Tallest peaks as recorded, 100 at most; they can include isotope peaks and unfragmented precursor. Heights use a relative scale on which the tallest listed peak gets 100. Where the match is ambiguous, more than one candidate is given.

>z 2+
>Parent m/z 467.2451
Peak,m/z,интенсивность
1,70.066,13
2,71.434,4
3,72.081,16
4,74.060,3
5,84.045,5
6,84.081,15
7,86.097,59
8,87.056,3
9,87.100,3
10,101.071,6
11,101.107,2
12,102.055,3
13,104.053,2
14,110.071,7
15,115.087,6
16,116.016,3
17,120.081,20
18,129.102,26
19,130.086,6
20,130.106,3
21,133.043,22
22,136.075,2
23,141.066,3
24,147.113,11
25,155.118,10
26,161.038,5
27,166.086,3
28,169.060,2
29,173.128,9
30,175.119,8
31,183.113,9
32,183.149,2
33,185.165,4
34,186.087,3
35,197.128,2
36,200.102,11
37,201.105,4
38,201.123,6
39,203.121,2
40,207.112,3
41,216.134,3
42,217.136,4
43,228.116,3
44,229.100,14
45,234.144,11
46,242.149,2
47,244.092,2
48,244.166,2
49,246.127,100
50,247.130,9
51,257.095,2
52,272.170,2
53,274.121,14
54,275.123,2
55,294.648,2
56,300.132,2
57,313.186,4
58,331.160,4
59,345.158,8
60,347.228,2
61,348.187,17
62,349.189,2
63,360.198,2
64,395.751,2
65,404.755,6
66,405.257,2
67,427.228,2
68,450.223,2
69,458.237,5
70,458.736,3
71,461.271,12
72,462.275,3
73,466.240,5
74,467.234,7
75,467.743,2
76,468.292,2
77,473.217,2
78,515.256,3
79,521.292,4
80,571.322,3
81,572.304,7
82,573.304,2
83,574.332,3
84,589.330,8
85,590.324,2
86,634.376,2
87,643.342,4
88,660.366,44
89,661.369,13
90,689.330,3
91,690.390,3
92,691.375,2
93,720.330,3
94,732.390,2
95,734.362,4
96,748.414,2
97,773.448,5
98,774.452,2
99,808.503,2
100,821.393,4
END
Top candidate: C(cam)LAQINSK (very high)
Modifications: carbamidomethylation on C1
Chemical formula: C38H68N12O13S
Matched intensity: 65%
Taxon: Homo sapiens
Measured neutral mass: 932.476 Da
Residues the ladder does not order: none
Peak labels:
246.127  a2
86.097  imm(L/I)
660.366  y6
129.102  y1-H2O
133.043  a1
348.187  y3
84.081  imm(K-NH3)
274.121  b2
661.369  y6 iso1
461.271  y4
234.144  y2
200.102  int(AQ)
147.113  y1
247.130  a2 iso1
345.158  b3
589.330  y5
572.304  y5-NH3
101.071  imm(Q)
130.086  y1-NH3
84.045  imm(Q-NH3)
458.237  precursor-H2O²⁺
773.448  y7
313.186  int(LAQ)
331.160  y3-NH3
201.105  int(AQ) iso1
643.342  y6-NH3
458.736  precursor-H2O²⁺ iso1
571.322  y5-H2O
130.106  y1-H2O iso1
87.100  imm(L/I) iso1
87.056  imm(N)
462.275  y4 iso1
216.134  y2-H2O
573.304  y5-NH3 iso1
590.324  y5 iso1
774.452  y7 iso1
349.189  y3 iso1
473.217  b4
275.123  b2 iso1
242.149  int(QI)
427.228  int(AQIN)
101.107  imm(K)

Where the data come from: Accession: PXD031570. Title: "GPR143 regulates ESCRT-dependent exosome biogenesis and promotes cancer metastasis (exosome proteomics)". The sample comes from Homo sapiens. Sample details: strain: MCF7; material: exosomes. Instrument = Q Exactive.